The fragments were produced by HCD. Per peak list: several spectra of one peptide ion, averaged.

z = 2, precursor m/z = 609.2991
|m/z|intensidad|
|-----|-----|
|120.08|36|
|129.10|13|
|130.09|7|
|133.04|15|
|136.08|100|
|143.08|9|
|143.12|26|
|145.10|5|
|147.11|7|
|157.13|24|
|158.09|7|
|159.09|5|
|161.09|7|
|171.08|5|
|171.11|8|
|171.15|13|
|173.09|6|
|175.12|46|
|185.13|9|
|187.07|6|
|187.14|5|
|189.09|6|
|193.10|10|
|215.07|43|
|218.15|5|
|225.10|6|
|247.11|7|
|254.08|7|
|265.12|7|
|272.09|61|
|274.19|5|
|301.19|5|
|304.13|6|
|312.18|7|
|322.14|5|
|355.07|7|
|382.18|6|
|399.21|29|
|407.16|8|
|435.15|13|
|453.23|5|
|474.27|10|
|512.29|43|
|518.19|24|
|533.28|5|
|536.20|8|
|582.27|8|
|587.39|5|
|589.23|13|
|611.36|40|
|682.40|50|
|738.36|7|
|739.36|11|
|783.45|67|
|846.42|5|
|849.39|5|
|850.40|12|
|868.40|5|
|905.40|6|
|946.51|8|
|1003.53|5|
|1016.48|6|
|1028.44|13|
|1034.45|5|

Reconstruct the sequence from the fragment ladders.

Neutral mass 1216.584 Da (precursor m/z 609.2991, 2+).

Beginning at water plus a proton (19.018), read the y ions from the C-terminus:
y1 175.12: +156.10 = R
y2 312.18: +137.06 = H
y3 399.21: +87.03 = S
y4 512.29: +113.08 = L/I
y5 611.36: +99.07 = V
y6 682.40: +71.04 = A
y7 783.45: +101.05 = T
y8 946.51: +163.06 = Y
y9 1003.53: +57.02 = G
Final y -> MH+: 214.06 = residues not identified by this step

Take a proton (1.007) as the start and read the b series from the N-terminus:
b ion 215.07: +214.06 = residues not identified by this step
b ion 272.09: +57.02 = G
b ion 435.15: +163.06 = Y
b ion 536.20: +101.05 = T

Sequence with mass gaps: [214.06]GYTAVLSHR. I and L are not distinguished.

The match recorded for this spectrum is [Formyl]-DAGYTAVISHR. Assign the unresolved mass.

214.06 = [Formyl]-DA (calculated 214.059)
The whole peptide comes to 1216.584 Da, against 1216.584 measured.

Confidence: 99%
Matched peaks:
Imm-Y: 136.08
internal AV-CO: 143.12
internal TA-CO: 145.10
y1-NH3+: 158.09
internal AV: 171.11
internal TA: 173.09
y1+: 175.12
a2+: 187.07
b2+: 215.07
internal SH: 225.10
internal YT-H2O: 247.11
b3-H2O+: 254.08
internal YT: 265.12
b3+: 272.09
internal GYT-H2O: 304.13
y2+: 312.18
internal GYT: 322.14
y3-NH3+: 382.18
y3+: 399.21
a4+: 407.16
b4+: 435.15
y4+: 512.29
b5-H2O+: 518.19
b5+: 536.20
b6-H2O+: 589.23
y5+: 611.36
y6+: 682.40
y7+: 783.45
y8+: 946.51
y9+: 1003.53